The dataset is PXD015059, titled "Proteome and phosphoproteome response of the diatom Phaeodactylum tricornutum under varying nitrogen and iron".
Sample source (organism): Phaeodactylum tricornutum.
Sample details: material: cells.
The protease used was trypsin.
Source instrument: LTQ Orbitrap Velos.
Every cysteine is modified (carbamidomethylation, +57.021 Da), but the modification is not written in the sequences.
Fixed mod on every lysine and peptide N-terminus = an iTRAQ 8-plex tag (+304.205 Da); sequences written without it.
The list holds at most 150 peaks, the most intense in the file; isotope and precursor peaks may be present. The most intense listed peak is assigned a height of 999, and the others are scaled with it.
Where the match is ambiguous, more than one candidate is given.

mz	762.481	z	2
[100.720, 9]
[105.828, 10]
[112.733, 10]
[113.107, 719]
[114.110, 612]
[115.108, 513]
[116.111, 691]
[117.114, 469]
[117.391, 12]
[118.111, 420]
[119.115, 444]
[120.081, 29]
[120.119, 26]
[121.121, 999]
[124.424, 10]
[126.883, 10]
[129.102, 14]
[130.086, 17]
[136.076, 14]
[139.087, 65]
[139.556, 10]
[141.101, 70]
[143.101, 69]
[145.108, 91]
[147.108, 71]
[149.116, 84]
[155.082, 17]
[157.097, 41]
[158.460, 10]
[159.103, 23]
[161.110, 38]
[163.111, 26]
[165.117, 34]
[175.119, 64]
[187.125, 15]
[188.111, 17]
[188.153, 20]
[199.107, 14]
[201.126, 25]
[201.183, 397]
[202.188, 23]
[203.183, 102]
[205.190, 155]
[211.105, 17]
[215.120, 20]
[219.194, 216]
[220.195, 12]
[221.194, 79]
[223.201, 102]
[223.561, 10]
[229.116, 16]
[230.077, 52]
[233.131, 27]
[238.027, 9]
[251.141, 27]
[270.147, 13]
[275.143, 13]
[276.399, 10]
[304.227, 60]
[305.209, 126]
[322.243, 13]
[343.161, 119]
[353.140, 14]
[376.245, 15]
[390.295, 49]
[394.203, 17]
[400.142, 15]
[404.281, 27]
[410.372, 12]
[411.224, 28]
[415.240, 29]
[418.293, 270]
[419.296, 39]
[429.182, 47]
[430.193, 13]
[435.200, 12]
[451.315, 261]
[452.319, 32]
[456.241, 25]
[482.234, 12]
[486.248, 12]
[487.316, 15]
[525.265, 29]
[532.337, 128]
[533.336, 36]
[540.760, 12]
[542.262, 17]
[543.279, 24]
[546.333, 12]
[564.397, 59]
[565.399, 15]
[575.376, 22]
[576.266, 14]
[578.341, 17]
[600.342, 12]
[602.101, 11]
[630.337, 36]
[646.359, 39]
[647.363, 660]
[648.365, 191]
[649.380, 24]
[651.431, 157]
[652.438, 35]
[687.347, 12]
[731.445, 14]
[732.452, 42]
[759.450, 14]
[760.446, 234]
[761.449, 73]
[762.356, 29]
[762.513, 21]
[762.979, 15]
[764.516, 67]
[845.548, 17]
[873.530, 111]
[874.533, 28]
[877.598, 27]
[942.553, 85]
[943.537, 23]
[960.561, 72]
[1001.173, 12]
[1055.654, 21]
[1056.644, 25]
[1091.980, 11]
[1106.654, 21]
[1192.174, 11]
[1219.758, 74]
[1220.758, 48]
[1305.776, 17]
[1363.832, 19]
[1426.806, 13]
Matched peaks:
| m/z | ion |
|---|---|
| 451.32 | y1 +K |
| 564.40 | y2 +I |
| 651.43 | y3 +S |
| 764.52 | y4 +I |
| 877.60 | y5 +I |
| 418.29 | b1 +L |
| 532.34 | b2 +N |
| 647.36 | b3 +D |
| 760.45 | b4 +I |
| 873.53 | b5 +I |
| 960.56 | b6 +S |
| 630.34 | b3-NH3 |
| 942.55 | b6-H2O |
| 943.54 | b6-NH3 |
| 390.30 | a1 |
| 732.45 | a4 |
| 229.12 | int. DI |
| 230.08 | int. ND |
| 343.16 | int. NDI |
| 456.24 | int. NDII |
| 305.21 | intact tag |
| 113.11 | reporter |
| 114.11 | reporter |
| 115.11 | reporter |
| 116.11 | reporter |
| 117.11 | reporter |
| 118.11 | reporter |
| 119.12 | reporter |
| 120.12 | reporter |
| 121.12 | reporter |
| 419.30 | b1 13C |
| 452.32 | y1 13C |
| 533.34 | b2 13C |
| 565.40 | y2 13C |
| 648.37 | b3 13C |
| 652.44 | y3 13C |
| 761.45 | b4 13C |
| 874.53 | b5 13C |
Candidates:
- LNDIISIK, almost certain, 99%
Bonds covered: 7 of 7 | Protein: Small ribosomal subunit protein uS4c (rps4, A0T0H2) | Precursor neutral mass: 1522.947 Da | Stretches of unproven order: none